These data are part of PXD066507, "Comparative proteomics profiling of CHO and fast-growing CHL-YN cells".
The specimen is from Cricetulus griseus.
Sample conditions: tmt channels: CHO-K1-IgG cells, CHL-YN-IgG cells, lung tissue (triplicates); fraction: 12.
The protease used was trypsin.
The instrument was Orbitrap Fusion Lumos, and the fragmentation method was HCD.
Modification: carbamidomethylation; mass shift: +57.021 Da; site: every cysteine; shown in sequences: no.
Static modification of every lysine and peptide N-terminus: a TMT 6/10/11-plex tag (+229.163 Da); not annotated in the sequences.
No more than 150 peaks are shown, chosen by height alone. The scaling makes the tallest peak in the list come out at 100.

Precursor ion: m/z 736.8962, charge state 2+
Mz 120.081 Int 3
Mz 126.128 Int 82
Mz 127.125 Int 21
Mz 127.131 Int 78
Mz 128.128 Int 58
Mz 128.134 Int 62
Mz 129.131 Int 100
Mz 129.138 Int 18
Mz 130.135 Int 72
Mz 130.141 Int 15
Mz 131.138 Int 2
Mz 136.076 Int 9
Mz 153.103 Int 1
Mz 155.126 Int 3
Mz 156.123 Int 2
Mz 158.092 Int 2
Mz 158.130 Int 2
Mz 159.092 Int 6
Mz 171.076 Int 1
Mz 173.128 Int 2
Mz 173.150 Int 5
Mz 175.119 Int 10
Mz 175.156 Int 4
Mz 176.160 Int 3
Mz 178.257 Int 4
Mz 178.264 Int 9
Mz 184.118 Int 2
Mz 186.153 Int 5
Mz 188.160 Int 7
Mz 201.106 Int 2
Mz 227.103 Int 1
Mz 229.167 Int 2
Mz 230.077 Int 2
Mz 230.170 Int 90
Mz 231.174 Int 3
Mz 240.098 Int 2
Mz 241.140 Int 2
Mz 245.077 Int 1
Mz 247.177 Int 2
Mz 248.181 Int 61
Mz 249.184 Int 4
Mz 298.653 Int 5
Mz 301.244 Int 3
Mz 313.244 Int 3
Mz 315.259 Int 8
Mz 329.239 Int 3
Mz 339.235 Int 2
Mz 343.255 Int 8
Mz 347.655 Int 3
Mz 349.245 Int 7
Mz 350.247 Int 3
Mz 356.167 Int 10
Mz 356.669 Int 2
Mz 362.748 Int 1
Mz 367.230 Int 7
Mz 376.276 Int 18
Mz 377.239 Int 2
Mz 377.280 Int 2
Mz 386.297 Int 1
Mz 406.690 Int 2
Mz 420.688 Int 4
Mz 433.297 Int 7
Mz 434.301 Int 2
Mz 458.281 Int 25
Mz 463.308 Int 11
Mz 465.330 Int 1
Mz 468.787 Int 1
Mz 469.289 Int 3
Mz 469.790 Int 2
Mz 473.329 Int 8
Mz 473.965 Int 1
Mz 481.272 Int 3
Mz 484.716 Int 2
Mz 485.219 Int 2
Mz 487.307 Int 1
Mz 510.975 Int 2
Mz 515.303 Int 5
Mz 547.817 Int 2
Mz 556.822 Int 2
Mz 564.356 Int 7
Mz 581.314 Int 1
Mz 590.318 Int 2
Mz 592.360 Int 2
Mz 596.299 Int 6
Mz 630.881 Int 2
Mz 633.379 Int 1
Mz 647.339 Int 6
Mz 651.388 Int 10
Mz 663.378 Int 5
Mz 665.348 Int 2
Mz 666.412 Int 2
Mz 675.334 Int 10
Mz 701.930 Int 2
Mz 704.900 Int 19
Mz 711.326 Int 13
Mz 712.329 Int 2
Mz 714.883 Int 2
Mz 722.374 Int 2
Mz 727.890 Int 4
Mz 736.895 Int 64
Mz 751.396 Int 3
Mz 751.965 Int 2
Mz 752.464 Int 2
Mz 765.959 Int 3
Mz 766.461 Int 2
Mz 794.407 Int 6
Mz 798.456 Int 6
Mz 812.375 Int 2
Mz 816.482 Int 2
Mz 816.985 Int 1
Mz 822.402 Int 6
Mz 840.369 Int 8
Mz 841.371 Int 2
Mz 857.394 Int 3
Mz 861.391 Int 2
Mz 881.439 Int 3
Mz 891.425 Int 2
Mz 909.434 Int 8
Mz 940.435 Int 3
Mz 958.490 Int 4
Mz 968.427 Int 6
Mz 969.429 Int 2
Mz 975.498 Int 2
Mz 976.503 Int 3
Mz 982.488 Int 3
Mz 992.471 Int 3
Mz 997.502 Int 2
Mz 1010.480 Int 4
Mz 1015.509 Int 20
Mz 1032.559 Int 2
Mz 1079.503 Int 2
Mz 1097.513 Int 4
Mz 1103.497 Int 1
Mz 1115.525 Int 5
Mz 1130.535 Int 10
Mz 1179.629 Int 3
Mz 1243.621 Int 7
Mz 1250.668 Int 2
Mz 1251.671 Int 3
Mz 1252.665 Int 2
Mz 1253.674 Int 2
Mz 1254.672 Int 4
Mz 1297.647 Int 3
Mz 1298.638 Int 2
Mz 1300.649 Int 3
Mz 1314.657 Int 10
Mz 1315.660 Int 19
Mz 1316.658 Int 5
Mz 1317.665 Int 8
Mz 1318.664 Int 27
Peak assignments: reporter at 129.131; cleaved tag at 230.170; reporter at 126.128; reporter at 127.131; reporter at 130.135; p²⁺ at 736.895; reporter at 128.134; reporter at 128.128; b2 at 458.281; reporter at 127.125; y7 at 1015.509; reporter at 129.138; y1 at 376.276; reporter at 130.141; y2 at 463.308; y8 at 1130.535; b4 at 675.334; y4 at 651.388; a1 at 315.259; b6 at 909.434; b1 at 343.255; y3 at 564.356; a4 at 647.339; y5 at 798.456; b5 at 822.402; a5 at 794.407; b3 at 515.303; b7 at 1010.480; y6 at 958.490; p-H2O²⁺ at 727.890; b8 at 1097.513; cleaved tag M+1 at 231.174; imm(F) at 120.081; a6 at 881.439; b7-H2O at 992.471; a7 at 982.488; b6-H2O at 891.425; reporter at 131.138; y1 M+1 at 377.280; y7-H2O at 997.502; b8-H2O at 1079.503; y4-H2O at 633.379; a3 at 487.307
Candidates, best first:
* LDGCFSTSK, 0.99
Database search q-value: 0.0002 | Order not fixed by the main ion series: none